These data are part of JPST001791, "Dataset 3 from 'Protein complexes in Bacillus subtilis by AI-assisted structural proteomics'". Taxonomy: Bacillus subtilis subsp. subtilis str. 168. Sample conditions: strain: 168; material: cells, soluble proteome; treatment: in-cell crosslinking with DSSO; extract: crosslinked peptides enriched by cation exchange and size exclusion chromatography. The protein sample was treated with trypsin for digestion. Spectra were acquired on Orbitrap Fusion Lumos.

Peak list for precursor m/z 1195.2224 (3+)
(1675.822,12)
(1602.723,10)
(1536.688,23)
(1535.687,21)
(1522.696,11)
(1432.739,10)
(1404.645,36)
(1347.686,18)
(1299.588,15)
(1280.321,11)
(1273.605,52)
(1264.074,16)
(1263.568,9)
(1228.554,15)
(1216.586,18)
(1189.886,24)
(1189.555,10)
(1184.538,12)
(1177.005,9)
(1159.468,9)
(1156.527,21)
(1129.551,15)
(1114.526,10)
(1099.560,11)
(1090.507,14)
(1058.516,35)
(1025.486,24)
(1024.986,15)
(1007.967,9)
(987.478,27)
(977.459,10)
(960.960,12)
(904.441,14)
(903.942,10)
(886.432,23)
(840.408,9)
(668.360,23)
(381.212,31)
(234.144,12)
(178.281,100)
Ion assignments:
- 234.144: y2
- 381.212: y3
- 668.360: y6
- 886.432: y8
- 987.478: y9
- 1058.516: y10
- 1129.551: y11
- 1216.586: y12
- 1273.605: y13
- 1404.645: y14
- 1535.687: y15
- 840.408: b9
- 977.459: b10
- 1347.686: b14
- 1675.822: b17
- 903.942: b18(2+)
- 960.960: b19(2+)
- 1024.986: b20(2+)
- 1090.507: b21(2+)
- 1184.538: b23(2+)
- 1263.568: b25(2+)
- 1189.555: precursor-NH3(3+)
- 904.441: b18(2+)+i
- 1025.486: b20(2+)+i
- 1189.886: precursor-NH3(3+)+i
- 1264.074: b25(2+)+i
- 1536.688: y15+i
ID: GADPSLGEIHLSAVQEAMNQMMGSAATSMSTVFSK
How sure: firm, 99%
Mods: none
Theoretical neutral mass: 3582.6463 Da
Bonds covered: 17 of 34
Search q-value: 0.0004
Protein: Flagellar motor switch phosphatase FliY (fliY, P24073)
Protein's organism: Bacillus subtilis
Observed mass: 3582.645 Da